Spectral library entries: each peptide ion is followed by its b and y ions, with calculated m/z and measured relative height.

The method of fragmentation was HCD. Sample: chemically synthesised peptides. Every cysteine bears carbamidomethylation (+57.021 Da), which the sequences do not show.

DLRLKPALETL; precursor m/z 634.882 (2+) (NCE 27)
132.102 ... 10% = y(1) | 229.118 ... 2% = b(2) | 233.150 ... 33% = y(2)
362.192 ... 6% = y(3) | 385.219 ... 7% = b(3) | 397.748 ... 4% = b(7)++
454.290 ... 24% = b(8)++ | 475.276 ... 2% = y(4) | 498.303 ... 8% = b(4)
518.811 ... 86% = b(9)++ | 520.827 ... 5% = y(9)++ | 569.335 ... 92% = b(10)++
577.369 ... 100% = y(10)++ | 626.398 ... 82% = b(5) | 643.366 ... 28% = y(6)
771.461 ... 3% = y(7) | 794.488 ... 14% = b(7) | 884.545 ... 2% = y(8)
907.572 ... 27% = b(8) | 1036.615 ... 21% = b(9)

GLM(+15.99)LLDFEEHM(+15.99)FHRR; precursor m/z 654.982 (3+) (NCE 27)
171.113 ... 19% = b(2) | 175.119 ... 16% = y(1) | 318.148 ... 45% = b(3)
431.232 ... 9% = b(4) | 450.224 ... 6% = y(6)++ | 514.746 ... 4% = y(7)++
544.316 ... 3% = b(5) | 579.267 ... 5% = y(8)++ | 652.801 ... 33% = y(9)++
710.315 ... 67% = y(10)++ | 766.857 ... 100% = y(11)++ | 823.399 ... 99% = y(12)++
896.917 ... 48% = y(13)++

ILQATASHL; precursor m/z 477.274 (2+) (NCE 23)
132.102 ... 12% = y(1) | 227.175 ... 69% = b(2) | 355.234 ... 39% = b(3)
356.193 ... 8% = y(3) | 364.190 ... 44% = y(7)++ | 420.732 ... 29% = y(8)++
427.230 ... 11% = y(4) | 528.278 ... 29% = y(5) | 599.315 ... 68% = y(6)
727.373 ... 100% = y(7) | 840.457 ... 22% = y(8)

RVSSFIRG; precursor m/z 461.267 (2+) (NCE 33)
232.140 ... 5% = y(2) | 256.177 ... 5% = b(2) | 423.751 ... 36% = b(7)++
430.241 ... 20% = b(4) | 492.293 ... 5% = y(4) | 577.309 ... 100% = b(5)
579.325 ... 9% = y(5) | 666.357 ... 70% = y(6) | 690.393 ... 37% = b(6)
765.425 ... 49% = y(7)

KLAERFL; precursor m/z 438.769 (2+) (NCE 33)
242.186 ... 3% = b(2) | 279.170 ... 2% = y(2) | 435.271 ... 8% = y(3)
564.314 ... 8% = y(4) | 635.351 ... 100% = y(5) | 748.435 ... 84% = y(6)

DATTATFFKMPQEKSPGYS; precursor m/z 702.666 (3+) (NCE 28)
106.050 ... 21% = y(1) | 187.071 ... 45% = b(2) | 269.113 ... 12% = y(2)
288.119 ... 40% = b(3) | 326.135 ... 4% = y(3) | 389.167 ... 6% = b(4)
423.187 ... 57% = y(4) | 460.204 ... 13% = b(5) | 496.738 ... 48% = y(9)++
510.219 ... 19% = y(5) | 561.251 ... 9% = b(6) | 562.258 ... 11% = y(10)++
626.306 ... 24% = y(11)++ | 638.314 ... 17% = y(6) | 699.840 ... 39% = y(12)++
767.357 ... 12% = y(7) | 773.374 ... 45% = y(13)++ | 823.898 ... 100% = y(14)++
842.406 ... 4% = b(15)++ | 855.388 ... 4% = b(8) | 859.416 ... 80% = y(15)++
895.416 ... 8% = y(8) | 909.940 ... 63% = y(16)++ | 919.443 ... 5% = b(17)++
960.464 ... 23% = y(17)++ | 992.468 ... 63% = y(9) | 1000.975 ... 4% = b(18)++
1114.524 ... 9% = b(10) | 1123.509 ... 15% = y(10) | 1251.604 ... 5% = y(11)

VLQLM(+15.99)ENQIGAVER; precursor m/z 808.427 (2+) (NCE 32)
175.119 ... 24% = y(1) | 213.160 ... 34% = b(2) | 304.162 ... 26% = y(2)
341.218 ... 70% = b(3) | 403.230 ... 25% = y(3) | 454.302 ... 11% = b(4)
474.267 ... 16% = y(4) | 531.289 ... 100% = y(5) | 581.780 ... 4% = y(10)++
601.338 ... 5% = b(5) | 638.322 ... 4% = y(11)++ | 644.373 ... 41% = y(6)
702.351 ... 4% = y(12)++ | 730.380 ... 3% = b(6) | 758.893 ... 2% = y(13)++
772.431 ... 22% = y(7) | 844.423 ... 3% = b(7) | 886.474 ... 41% = y(8)
972.482 ... 4% = b(8) | 1015.517 ... 56% = y(9) | 1085.566 ... 1% = b(9)
1162.552 ... 40% = y(10) | 1275.636 ... 32% = y(11) | 1403.695 ... 7% = y(12)

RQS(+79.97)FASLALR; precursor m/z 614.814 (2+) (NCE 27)
175.119 ... 63% = y(1) | 285.167 ... 60% = b(2) | 288.203 ... 11% = y(2)
359.240 ... 15% = y(3) | 452.165 ... 20% = b(3) | 472.324 ... 18% = y(4)
559.356 ... 32% = y(5) | 630.393 ... 38% = y(6) | 670.271 ... 18% = b(5)
757.303 ... 10% = b(6) | 777.462 ... 100% = y(7) | 941.424 ... 33% = b(8)
944.460 ... 37% = y(8) | 1054.508 ... 33% = b(9)

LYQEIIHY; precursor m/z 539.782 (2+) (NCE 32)
182.081 ... 6% = y(1) | 277.155 ... 15% = b(2) | 319.140 ... 100% = y(2)
432.224 ... 30% = y(3) | 534.256 ... 12% = b(4) | 545.308 ... 21% = y(4)
674.351 ... 33% = y(5) | 802.409 ... 37% = y(6) | 965.473 ... 31% = y(7)

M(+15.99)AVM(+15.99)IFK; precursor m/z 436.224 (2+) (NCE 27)
147.113 ... 72% = y(1) | 219.080 ... 35% = b(2) | 294.181 ... 64% = y(2)
318.148 ... 32% = b(3) | 327.188 ... 14% = y(5)++ | 362.707 ... 25% = y(6)++
407.265 ... 27% = y(3) | 465.184 ... 16% = b(4) | 554.301 ... 72% = y(4)
578.268 ... 12% = b(5) | 653.369 ... 100% = y(5) | 724.406 ... 55% = y(6)